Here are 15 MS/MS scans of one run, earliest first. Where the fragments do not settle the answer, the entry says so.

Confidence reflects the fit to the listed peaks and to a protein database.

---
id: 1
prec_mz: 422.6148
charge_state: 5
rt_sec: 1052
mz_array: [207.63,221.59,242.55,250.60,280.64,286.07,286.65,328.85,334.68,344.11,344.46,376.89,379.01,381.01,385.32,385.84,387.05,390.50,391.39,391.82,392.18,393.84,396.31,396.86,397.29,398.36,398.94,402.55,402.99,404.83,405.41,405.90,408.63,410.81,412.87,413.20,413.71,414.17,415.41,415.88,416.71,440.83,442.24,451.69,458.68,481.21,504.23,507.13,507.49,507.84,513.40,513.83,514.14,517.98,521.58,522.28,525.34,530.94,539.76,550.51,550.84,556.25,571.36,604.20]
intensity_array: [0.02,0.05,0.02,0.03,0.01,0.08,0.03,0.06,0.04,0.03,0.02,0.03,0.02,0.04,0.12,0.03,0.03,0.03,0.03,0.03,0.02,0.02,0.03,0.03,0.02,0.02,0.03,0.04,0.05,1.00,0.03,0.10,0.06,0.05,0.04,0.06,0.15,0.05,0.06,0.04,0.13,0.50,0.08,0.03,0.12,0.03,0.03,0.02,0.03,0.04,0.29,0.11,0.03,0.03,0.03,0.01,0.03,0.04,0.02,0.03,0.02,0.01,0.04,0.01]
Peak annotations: y13+++ (513.40), b1 +(+304.21)-H (442.24), b2 +E (571.36), b8+++ (413.71)
Putative IDs: {"(+304.21)-HEPPHQAHQSHQSQR with an M+1 precursor": "90%"}
Mods: a TMTpro tag on the N-terminus; Share of listed intensity explained: 13%

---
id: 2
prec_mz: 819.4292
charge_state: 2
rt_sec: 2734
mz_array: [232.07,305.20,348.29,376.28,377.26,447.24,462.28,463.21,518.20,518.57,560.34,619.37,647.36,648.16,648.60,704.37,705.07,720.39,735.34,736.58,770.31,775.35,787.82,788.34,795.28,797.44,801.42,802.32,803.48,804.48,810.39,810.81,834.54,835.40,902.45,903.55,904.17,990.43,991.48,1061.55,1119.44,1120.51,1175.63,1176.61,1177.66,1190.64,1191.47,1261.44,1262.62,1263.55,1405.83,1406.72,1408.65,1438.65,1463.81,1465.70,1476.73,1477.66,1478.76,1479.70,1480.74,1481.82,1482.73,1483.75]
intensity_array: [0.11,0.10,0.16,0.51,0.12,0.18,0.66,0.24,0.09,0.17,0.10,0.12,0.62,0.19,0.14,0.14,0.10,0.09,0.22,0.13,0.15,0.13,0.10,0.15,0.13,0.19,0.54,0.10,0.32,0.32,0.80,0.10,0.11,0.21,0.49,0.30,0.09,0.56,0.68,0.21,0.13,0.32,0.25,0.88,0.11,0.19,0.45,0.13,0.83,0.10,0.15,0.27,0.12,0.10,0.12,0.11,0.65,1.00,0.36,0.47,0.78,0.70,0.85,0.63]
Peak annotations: y2 +GR (232.07), y4 +TE (462.28), y7 +GTD (735.34), y8 +V (834.54), y10 +GV (990.43), y11 +E (1119.44), y11++ (560.34), y12 +A (1190.64), b1 +(+304.21)-A (376.28), b2 +A (447.24), b3 +A (518.20), b4 +E (647.36), b5 +G (704.37), b6 +V (803.48), b7 +V (902.45), b10 +GTD (1175.63), b12 +TE (1405.83), a1 (348.29), a4 (619.37), prec-H2O++ (810.39), b1 isotope (377.26), y4 isotope (463.21), b4 isotope (648.16), b7 isotope (903.55)
Putative IDs: {"(+304.21)-AAAEGVVGTDTEGR with an M+1 precursor": "99%"}
Mods: a TMTpro tag on the N-terminus; Share of listed intensity explained: 35%

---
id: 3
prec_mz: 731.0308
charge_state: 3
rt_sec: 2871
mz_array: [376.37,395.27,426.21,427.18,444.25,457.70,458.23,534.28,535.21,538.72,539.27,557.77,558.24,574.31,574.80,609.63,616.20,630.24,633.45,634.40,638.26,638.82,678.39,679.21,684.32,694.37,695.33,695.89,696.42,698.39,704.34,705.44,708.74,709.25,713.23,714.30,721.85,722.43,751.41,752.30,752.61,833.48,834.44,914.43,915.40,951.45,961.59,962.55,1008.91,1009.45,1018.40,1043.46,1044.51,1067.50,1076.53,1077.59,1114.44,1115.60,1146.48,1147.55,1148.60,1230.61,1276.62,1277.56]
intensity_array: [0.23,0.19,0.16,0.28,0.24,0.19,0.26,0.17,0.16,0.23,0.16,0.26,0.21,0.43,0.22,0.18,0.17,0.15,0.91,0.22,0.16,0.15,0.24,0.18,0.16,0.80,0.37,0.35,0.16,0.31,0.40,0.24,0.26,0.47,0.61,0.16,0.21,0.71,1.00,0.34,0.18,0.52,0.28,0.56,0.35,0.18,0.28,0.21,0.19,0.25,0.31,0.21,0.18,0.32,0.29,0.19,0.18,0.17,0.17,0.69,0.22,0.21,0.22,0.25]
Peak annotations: y3 +HDR (427.18), y6 +PGL (694.37), y7 +G (751.41), y7++ (376.37), y8 +Y (914.43), y8++ (457.70), y9 +E (1043.46), y10 +A (1114.44), y10++ (557.77), b2 +(+304.21)-QT (534.28), b3 +V (633.45), b4 +A (704.34), b5 +E (833.48), b6 +Q (961.59), b7 +D (1076.53), b8 +A (1147.55), b8++ (574.31), b9 +E (1276.62), b9++ (638.82), b15++ (951.45), b3 isotope (634.40), y6 isotope (695.33), y7 isotope (752.30), b5 isotope (834.44), y8 isotope (915.40), b6 isotope (962.55), b7 isotope (1077.59), b8 isotope (1148.60)
Putative IDs: {"(+304.21)-QTVAEQDAEYGPGLHDR with an M+1 precursor": "99%"}
Mods: a TMTpro tag on the N-terminus; Share of listed intensity explained: 54%

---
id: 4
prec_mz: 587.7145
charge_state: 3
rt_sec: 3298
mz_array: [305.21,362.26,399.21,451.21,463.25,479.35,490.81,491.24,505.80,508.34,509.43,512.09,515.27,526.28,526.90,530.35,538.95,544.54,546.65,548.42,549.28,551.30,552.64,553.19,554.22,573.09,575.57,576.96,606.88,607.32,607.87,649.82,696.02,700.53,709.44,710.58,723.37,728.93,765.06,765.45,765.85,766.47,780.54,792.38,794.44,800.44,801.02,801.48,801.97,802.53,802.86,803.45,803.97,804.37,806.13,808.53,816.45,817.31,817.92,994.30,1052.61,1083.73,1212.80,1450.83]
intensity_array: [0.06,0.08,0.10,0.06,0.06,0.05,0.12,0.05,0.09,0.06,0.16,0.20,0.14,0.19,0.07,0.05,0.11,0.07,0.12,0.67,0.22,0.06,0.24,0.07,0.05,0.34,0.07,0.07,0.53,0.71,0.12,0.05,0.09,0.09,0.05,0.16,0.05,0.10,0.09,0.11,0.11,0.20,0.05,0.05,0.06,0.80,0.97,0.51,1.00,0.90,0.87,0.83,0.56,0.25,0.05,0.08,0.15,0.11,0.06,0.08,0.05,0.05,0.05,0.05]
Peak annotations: y1 +K(+304.21) (451.21), y2 +P (548.42), y3++ +K(+304.21) (490.81), y4++ +A (526.28), y6++ +FV (649.82), b1 +(+304.21)-G (362.26), b2 +T (463.25), b4 +FV (709.44), b5 +A (780.54), b6 +K(+304.21) (1212.80), b6++ (607.32), y2-H2O (530.35), y2 isotope (549.28)
Putative IDs: {"(+304.21)-GTFVAK(+304.21)PK(+304.21) with an M+1 precursor": "90%"}
Mods: a TMTpro tag on the N-terminus, a TMTpro tag on K6 and a TMTpro tag on K8; Share of listed intensity explained: 17%

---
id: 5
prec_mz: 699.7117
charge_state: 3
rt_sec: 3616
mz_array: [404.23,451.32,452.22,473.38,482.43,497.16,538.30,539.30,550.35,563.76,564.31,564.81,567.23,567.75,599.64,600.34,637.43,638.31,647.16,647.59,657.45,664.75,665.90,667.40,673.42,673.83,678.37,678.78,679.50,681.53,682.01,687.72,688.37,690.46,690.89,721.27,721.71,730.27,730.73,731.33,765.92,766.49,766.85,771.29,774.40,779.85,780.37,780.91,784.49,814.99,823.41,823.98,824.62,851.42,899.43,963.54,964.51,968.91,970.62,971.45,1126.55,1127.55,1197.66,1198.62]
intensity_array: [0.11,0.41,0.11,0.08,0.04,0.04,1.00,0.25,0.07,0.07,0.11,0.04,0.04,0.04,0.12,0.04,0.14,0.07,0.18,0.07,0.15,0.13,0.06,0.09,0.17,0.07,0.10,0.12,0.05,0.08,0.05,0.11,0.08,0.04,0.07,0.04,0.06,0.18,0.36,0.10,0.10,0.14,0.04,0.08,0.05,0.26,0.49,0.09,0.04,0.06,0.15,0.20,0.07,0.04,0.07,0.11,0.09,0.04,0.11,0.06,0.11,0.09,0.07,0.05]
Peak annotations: y1 +K(+304.21) (451.32), y2 +S (538.30), y3 +V (637.43), y4 +M(+15.99) (784.49), y5 +D (899.43), y6 +A (970.62), y7++ +Y (567.23), b1 +(+304.21)-V (404.23), b8 (963.54), b8++ (482.43), b9 +Y (1126.55), b9++ (563.76), b10 +A (1197.66), b10++ (599.64), b12++ +DM(+15.99) (730.73), b13++ +V (780.37), b14++ +S (823.41), y12-H2O++ (765.92), b8-H2O++ or b2-H2O (473.38), y1 isotope (452.22), y2 isotope (539.30), y3 isotope (638.31), y6 isotope (971.45), b9 isotope (1127.55), b10 isotope (1198.62)
Putative IDs: {"(+304.21)-VSGGSGTLYADM(+15.99)VSK(+304.21) with an M+1 precursor": "99%"}
Mods: a TMTpro tag on the N-terminus, oxidation on M12 and a TMTpro tag on K15; Share of listed intensity explained: 55%

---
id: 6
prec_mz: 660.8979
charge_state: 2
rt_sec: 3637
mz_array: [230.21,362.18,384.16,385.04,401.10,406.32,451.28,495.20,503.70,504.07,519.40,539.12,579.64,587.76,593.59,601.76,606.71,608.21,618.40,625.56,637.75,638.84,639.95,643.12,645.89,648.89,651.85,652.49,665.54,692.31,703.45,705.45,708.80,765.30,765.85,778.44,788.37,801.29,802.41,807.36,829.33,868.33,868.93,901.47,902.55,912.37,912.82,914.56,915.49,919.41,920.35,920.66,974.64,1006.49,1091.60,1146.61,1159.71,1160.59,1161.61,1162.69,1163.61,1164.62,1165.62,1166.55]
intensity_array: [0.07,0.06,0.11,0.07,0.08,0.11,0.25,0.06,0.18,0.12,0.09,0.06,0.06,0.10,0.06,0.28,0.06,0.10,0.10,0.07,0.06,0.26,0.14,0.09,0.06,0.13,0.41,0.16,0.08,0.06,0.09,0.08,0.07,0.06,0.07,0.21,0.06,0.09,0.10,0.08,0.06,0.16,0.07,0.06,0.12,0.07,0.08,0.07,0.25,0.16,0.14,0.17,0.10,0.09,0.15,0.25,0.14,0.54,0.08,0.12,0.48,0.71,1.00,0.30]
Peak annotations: y7 (801.29), y8 +I (914.56), b1 +(+304.21)-T (406.32), b2 +I (519.40), b3 +V (618.40), b4 +S (705.45), b6 +TL (919.41), y3-NH3 (384.16), b5-H2O (788.37), b6-H2O (901.47), prec-H2O++ (651.85)
Putative IDs: {"(+304.21)-TIVSTLPER with an M+1 precursor": "65%"}

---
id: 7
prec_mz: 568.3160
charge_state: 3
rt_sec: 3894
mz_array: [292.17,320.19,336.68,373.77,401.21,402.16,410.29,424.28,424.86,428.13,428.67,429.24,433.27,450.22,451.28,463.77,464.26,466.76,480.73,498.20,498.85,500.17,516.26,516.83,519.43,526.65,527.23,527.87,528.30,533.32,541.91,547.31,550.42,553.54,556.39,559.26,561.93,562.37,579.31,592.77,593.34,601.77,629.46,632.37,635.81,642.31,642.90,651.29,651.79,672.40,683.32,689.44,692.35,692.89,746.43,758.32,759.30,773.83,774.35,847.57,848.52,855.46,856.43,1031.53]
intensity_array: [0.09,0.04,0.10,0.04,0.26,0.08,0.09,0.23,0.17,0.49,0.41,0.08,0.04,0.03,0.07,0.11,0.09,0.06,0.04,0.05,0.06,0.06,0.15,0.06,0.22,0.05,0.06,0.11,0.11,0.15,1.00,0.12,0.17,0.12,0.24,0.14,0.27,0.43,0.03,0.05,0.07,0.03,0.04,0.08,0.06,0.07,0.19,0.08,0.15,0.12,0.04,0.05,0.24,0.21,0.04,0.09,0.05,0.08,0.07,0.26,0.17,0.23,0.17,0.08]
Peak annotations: y3 +PER (401.21), y4 +V (500.17), y5 +E (629.46), y6 +E (758.32), y7 +P (855.46), y7++ (428.13), b2 +(+304.21)-TL (519.43), b3 +L (632.37), b4 +G (689.44), b5 +G (746.43), b6 +T (847.57), b6++ (424.28), b10++ (651.79), b8-H2O++ (528.30), prec-H2O+++ (562.37), y3 isotope (402.16), y6 isotope (759.30), b6 isotope (848.52)
Putative IDs: {"(+304.21)-TLLGGTPEEVPER with an M+1 precursor": "99%"}
Mods: a TMTpro tag on the N-terminus; Share of listed intensity explained: 34%

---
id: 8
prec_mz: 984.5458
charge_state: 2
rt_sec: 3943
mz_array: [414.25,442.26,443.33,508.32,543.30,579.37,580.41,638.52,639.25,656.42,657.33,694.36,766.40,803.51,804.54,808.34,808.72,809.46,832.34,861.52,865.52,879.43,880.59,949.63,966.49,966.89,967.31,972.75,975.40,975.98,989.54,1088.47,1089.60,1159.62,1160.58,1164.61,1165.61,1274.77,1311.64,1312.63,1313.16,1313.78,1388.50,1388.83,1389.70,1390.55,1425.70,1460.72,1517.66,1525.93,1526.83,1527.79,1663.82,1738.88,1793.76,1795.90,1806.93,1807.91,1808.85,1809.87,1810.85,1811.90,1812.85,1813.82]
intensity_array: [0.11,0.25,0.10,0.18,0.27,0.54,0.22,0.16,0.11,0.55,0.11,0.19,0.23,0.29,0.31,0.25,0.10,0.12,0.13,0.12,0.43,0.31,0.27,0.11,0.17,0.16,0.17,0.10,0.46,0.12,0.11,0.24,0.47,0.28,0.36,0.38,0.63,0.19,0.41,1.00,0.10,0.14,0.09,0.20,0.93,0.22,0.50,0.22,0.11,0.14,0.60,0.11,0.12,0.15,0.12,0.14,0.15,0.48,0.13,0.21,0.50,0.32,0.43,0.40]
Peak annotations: y2 +GK(+304.21) (508.32), y3 +A (579.37), y4 +D (694.36), y5 +N (808.34), y6 +A (879.43), y9 +GEV (1164.61), y10 +F (1311.64), y12 +TI (1525.93), b1 +(+304.21)-H (442.26), b2 +T (543.30), b3 +I (656.42), b4 +F (803.51), b6 +GE (989.54), b7 +V (1088.47), b8 +A (1159.62), b10 +ND (1388.83), y6-H2O (861.52), a1 (414.25), prec-H2O++ (975.40), b1 isotope (443.33), y3 isotope (580.41), b3 isotope (657.33)
Putative IDs: {"(+304.21)-HTIFGEVANDAGK(+304.21) with an M+1 precursor": "85%", "(+304.21)-HTIFGEVAN(+0.98)DAGK(+304.21)": "10%"}
Mods: a TMTpro tag on the N-terminus and a TMTpro tag on K13; Share of listed intensity explained: 33%

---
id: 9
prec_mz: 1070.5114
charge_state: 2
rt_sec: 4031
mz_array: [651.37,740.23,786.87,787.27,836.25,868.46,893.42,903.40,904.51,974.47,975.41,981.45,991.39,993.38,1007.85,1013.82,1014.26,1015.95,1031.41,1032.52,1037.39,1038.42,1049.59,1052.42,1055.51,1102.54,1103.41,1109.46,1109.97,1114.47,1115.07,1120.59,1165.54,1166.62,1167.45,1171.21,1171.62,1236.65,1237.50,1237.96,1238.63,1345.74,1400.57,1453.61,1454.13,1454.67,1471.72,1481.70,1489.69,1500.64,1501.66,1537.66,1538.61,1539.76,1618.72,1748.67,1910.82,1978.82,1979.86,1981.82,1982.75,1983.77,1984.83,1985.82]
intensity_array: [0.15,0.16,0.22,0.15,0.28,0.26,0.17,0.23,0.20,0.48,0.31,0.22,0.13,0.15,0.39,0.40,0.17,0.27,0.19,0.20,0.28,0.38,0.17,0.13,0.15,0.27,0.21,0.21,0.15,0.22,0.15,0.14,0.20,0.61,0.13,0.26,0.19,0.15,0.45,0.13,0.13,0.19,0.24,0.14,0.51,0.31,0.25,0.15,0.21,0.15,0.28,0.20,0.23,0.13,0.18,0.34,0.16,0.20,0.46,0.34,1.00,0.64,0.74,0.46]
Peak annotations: y5 (651.37), y7 +LE (893.42), y9 +GS (1037.39), y11 +GA (1165.54), y12 +A (1236.65), y14 +TY (1500.64), b4 (740.23), b5 +Y (903.40), b6 +A (974.47), b7 +G (1031.41), b8 +A (1102.54), b6 isotope (975.41), b8 isotope (1103.41)
Putative IDs: {"(+304.21)-SSC(+57.02)TYAGAGSLEEFAER with an M+1 precursor": "60%"}

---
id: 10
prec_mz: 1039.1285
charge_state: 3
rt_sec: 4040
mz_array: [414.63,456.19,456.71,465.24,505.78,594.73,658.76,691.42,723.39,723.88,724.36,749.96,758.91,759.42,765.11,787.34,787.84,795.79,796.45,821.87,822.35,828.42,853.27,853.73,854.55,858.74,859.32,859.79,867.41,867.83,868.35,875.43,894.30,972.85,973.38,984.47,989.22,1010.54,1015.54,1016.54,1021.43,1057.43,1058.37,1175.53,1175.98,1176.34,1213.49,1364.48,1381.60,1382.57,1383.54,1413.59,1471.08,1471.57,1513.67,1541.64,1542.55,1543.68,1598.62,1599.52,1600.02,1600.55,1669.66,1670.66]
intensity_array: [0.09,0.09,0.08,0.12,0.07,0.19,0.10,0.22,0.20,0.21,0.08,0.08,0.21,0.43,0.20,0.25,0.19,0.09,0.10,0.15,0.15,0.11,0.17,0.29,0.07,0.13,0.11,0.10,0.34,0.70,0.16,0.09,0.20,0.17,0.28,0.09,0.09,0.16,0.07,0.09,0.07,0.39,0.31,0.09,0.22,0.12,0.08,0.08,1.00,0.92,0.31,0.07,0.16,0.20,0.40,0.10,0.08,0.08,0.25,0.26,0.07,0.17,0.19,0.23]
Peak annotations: y6 (894.30), y7 +Y (1057.43), y10 +PNI (1381.60), y11 +C(+57.02) (1541.64), y12 +G (1598.62), y13 +A (1669.66), b4 (691.42), b5 +H (828.42), b5++ (414.63), b6++ +T (465.24), b8++ +VC(+57.02) (594.73), b9++ +Q (658.76), b10++ +E (723.39), b11++ +A (758.91), b12++ +G (787.34), b13++ +C(+57.02) (867.83), b15++ +PN (973.38), b18++ +IYE (1175.98), b21++ +C(+57.02)WE (1413.59), b22++ +D (1471.08), y10-NH3 (1364.48), b7-H2O (1010.54), b7-H2O++ (505.78), b11-H2O++ (749.96), y7 isotope (1058.37), y10 isotope (1382.57), y11 isotope (1542.55), y12 isotope (1599.52), y13 isotope (1670.66)
Putative IDs: {"(+304.21)-SEGLHTVC(+57.02)QEAGC(+57.02)PNIYEC(+57.02)WEDR with an M+1 precursor": "98%"}
Mods: a TMTpro tag on the N-terminus, carbamidomethylation on C8, carbamidomethylation on C13 and carbamidomethylation on C19; Share of listed intensity explained: 58%

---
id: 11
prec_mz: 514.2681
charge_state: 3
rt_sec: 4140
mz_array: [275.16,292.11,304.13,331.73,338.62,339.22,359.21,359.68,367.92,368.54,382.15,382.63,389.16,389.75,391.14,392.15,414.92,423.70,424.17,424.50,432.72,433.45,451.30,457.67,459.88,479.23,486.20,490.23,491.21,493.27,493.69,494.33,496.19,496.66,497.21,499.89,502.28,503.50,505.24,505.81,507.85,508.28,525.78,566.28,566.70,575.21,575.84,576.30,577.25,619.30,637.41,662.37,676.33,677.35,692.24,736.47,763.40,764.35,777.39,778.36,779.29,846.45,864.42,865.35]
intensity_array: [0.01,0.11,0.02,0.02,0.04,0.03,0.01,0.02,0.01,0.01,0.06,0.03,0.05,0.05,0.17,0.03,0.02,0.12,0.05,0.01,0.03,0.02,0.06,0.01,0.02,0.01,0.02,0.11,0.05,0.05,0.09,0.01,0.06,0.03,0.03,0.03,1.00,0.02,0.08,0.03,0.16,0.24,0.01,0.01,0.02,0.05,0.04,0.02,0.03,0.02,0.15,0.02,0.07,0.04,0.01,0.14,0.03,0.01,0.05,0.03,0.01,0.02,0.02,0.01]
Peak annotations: y2 +ER (304.13), y3 +S (391.14), y4 +V (490.23), y5 +W (676.33), y5++ (338.62), y6 +T (777.39), y6++ (389.16), b4 (763.40), b5 +T (864.42), b5++ (432.72), b5-H2O++ (423.70), a2 (577.25), prec-H2O+++ (508.28), y3 isotope (392.15), y5 isotope (677.35), b4 isotope (764.35), b5 isotope (865.35)
Putative IDs: {"(+304.21)-WNGTTWVSER with an M+1 precursor": "99%"}
Mods: a TMTpro tag on the N-terminus; Share of listed intensity explained: 28%

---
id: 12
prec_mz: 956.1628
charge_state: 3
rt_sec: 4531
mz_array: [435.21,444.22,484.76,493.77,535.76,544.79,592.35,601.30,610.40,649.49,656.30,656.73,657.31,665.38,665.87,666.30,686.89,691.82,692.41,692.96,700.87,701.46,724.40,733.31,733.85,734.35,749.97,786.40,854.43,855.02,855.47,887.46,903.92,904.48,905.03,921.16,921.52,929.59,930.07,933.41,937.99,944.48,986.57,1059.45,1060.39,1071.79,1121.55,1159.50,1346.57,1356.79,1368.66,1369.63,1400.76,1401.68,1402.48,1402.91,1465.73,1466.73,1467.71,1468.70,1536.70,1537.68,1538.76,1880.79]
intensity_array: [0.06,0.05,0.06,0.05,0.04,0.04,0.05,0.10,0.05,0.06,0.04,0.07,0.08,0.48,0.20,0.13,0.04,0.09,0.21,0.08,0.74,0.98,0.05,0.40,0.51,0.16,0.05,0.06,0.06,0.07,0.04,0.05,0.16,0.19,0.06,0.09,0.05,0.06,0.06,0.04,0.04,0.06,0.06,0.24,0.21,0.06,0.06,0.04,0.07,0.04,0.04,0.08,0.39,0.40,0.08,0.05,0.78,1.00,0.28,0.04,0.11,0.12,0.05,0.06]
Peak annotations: y6 (724.40), y9 +GYD (1059.45), y12 +PLV (1368.66), y13 +P (1465.73), y13++ (733.85), y14 +A (1536.70), y21++ (1159.50), b4 (649.49), b5 +H (786.40), b6 +T (887.46), b6++ (444.22), b7 +V (986.57), b7++ (493.77), b9++ +TN (601.30), b10++ +Q (665.38), b11 +A (1400.76), b11++ (700.87), b14++ +PPL (854.43), b15++ +V (904.48), b18++ +GYD (1071.79), b11-H2O++ (691.82), b11 isotope (1401.68), y14 isotope (1537.68)
Putative IDs: {"(+304.21)-AATTHTVTNQAPPLVGYDVFTSDR with an M+1 precursor": "95%"}
Mods: a TMTpro tag on the N-terminus; Share of listed intensity explained: 46%

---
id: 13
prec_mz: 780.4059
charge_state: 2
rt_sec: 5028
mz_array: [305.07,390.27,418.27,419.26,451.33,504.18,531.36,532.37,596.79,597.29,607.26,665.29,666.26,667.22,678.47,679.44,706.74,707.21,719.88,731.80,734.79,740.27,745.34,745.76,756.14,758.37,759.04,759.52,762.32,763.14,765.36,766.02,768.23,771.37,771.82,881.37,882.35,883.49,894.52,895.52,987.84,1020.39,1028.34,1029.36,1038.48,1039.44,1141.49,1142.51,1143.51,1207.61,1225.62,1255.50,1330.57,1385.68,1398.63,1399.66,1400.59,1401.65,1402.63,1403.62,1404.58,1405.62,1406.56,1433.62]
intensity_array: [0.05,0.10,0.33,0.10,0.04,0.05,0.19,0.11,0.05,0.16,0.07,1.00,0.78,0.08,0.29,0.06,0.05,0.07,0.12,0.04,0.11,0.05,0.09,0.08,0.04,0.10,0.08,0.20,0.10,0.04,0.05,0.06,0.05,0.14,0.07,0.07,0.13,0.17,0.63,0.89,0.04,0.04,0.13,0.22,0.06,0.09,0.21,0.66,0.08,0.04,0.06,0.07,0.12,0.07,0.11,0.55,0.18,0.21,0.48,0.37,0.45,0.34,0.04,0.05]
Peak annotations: y5 (665.29), y7 +TD (881.37), y8 +F (1028.34), y9 +L (1141.49), b1 +(+304.21)-I (418.27), b2 +L (531.36), b3 +F (678.47), b5 +TD (894.52), b7 +GS (1038.48), y3-NH3 (504.18), y6-H2O (762.32), b8-NH3 (1207.61), a1 (390.27), b1 isotope (419.26), b3 isotope (679.44), y6-H2O isotope (763.14)
Putative IDs: {"(+304.21)-ILFTDGSWC(+57.02)R with an M+1 precursor": "99%"}
Mods: a TMTpro tag on the N-terminus and carbamidomethylation on C9; Share of listed intensity explained: 29%

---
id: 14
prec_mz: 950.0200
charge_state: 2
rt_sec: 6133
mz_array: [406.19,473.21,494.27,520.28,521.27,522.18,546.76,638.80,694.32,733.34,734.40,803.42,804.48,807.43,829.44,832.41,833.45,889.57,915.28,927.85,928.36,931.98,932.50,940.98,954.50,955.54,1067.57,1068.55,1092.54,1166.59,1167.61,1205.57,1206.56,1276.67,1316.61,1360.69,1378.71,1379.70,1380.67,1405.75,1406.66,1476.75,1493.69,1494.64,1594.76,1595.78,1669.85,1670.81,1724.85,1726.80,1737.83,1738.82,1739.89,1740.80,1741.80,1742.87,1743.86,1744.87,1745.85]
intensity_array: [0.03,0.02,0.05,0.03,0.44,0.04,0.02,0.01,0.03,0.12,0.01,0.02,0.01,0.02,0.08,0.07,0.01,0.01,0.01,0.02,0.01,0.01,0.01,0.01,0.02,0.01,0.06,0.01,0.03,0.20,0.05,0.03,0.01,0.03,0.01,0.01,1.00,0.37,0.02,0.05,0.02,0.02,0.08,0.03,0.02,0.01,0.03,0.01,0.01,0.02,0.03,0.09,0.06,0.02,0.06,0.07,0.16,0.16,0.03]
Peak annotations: y4 (494.27), y6 +AE (694.32), y7 +L (807.43), y8 +F (954.50), y9 +I (1067.57), y10 +V (1166.59), y12 +PD (1378.71), y13 +D (1493.69), b2 +(+304.21)-TD (521.27), b4 +PD (733.34), b5 +V (832.41), b7 +IF (1092.54), b8 +L (1205.57), b9 +A (1276.67), b10 +E (1405.75), b13 +AFT (1724.85), y12-H2O (1360.69), b2 isotope (522.18), b4 isotope (734.40), b5 isotope (833.45), y8 isotope (955.54), y9 isotope (1068.55), y10 isotope (1167.61), b8 isotope (1206.56), y12 isotope (1379.70), b10 isotope (1406.66), y13 isotope (1494.64)
Putative IDs: {"(+304.21)-TDPDVIFLAEAFTR": "90%"}
Mods: a TMTpro tag on the N-terminus; Share of listed intensity explained: 71%

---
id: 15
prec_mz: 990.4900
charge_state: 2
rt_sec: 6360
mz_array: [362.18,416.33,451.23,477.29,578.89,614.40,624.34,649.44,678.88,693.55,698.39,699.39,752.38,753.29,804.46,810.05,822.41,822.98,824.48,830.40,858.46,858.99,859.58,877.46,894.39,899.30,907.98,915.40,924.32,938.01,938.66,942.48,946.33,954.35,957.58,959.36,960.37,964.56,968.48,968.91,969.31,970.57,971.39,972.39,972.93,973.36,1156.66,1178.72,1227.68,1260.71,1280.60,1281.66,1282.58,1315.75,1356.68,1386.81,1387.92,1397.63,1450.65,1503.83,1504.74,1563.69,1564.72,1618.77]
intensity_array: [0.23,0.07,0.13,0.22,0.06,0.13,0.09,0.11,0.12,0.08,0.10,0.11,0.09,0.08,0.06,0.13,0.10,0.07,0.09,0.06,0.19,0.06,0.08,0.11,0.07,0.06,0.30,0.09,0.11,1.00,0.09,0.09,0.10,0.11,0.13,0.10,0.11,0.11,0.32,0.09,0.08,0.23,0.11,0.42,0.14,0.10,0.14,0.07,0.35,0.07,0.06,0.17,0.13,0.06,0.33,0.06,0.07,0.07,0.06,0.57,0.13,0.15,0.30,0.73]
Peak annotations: y3 +PVF (362.18), y4 +D (477.29), y5 +F (624.34), y7 +AE (824.48), b6 (970.57), b8 +DA (1156.66), b9 +A (1227.68), b10 +E (1356.68), b11 +F (1503.83), b12 +D (1618.77), y8-H2O (877.46), a6 (942.48), b6 isotope (971.39), b11 isotope (1504.74)
Putative IDs: {"(+304.21)-QGGFLYDAAEFDPVF": "90%"}
Mods: a TMTpro tag on the N-terminus; Share of listed intensity explained: 34%; Peptide ends: one end was not made by the enzyme

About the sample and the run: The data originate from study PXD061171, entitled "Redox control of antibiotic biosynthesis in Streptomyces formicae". This one is from Streptomyces formicae. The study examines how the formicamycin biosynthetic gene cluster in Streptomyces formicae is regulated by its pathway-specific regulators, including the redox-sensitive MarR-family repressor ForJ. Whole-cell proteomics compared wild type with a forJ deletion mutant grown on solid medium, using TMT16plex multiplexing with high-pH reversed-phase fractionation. Sample details: material: whole-cell biomass; medium: SFM agar; time: 5 days growth. Digestion: trypsin. These are CID spectra acquired on Orbitrap Eclipse. The fragment scans are low resolution (about ±0.5 m/z).